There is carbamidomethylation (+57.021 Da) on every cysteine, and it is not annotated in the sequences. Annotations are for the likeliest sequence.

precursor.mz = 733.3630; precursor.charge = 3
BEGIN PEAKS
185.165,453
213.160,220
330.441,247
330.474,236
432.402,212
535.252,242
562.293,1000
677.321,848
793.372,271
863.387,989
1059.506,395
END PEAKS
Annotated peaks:
y6+	562.293
y7+ +N(deam)	677.321
y9+ +AD	863.387
y11+ +PV	1059.506
b2+ +IV	213.160
a2+	185.165
Candidates, best first: {"IVTQGYGKEYPVADN(deam)GSVSGR": 0.90}
Mass error: +0.9 ppm
Matched intensity: 76%
Bonds covered: 5 of 20
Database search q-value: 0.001
Precursor neutral mass: 2197.067 Da

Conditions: Digestion was done with trypsin. Instrument = Q Exactive; fragmentation = HCD.